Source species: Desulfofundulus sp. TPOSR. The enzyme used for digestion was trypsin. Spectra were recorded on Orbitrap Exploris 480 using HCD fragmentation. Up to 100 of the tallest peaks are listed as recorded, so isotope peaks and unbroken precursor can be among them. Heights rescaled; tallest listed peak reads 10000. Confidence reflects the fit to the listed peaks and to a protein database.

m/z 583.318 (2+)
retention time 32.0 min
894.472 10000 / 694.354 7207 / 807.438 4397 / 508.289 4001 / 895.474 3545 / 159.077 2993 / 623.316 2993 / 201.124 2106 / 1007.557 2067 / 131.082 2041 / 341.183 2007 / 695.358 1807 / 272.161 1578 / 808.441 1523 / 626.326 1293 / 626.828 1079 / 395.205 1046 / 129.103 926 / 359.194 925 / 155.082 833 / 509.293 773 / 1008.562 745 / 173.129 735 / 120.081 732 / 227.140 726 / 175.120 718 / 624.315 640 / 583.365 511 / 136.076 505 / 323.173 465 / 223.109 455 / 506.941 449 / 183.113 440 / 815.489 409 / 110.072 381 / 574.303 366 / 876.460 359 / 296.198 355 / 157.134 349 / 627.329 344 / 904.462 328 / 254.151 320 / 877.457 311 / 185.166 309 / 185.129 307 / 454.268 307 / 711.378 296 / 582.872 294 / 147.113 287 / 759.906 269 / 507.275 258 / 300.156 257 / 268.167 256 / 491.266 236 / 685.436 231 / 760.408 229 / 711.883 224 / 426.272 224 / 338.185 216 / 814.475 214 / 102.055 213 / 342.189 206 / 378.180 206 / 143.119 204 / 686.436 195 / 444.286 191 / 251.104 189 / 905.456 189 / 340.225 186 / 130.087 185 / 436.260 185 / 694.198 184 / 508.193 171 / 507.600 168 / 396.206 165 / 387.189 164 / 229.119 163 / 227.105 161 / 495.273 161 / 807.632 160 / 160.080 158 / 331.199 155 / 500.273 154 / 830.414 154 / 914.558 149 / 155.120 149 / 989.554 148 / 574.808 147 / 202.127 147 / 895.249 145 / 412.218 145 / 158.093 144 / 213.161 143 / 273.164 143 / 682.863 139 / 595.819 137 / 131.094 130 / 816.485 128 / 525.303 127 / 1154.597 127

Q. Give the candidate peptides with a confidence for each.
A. {"SALSLADLGYR": "very high, 99%"}

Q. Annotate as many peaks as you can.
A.
- 894.47: y8
- 694.35: y6
- 807.44: y7
- 508.29: y4
- 895.47: y8+i
- 159.08: b2
- 623.32: y5
- 201.12: int(LS)
- 1007.56: y9
- 131.08: a2
- 341.18: b4-18
- 695.36: y6+i
- 272.16: b3
- 808.44: y7+i
- 395.21: y3
- 359.19: b4
- 509.29: y4+i
- 1008.56: y9+i
- 173.13: int(LS-28)
- 175.12: y1
- 624.32: y5+i
- 136.08: imm(Y)
- 183.11: int(LS-18)
- 876.46: y8-18
- 157.13: int(AL-28)
- 254.15: b3-18
- 877.46: y8-18+i
- 185.13: int(AL)
- 454.27: b5-18
- 300.16: int(LAD)
- 491.27: y4-17
- 338.19: y2
- 342.19: b4-18+i
- 378.18: y3-17
- 396.21: y3+i
- 387.19: int(SLAD)
- 229.12: int(DL)
- 495.27: y9-18(2+)
- 160.08: b2+i
- 331.20: a4
- 202.13: int(LS)+i
- 158.09: y1-17
- 273.16: b3+i
- 525.30: b6-18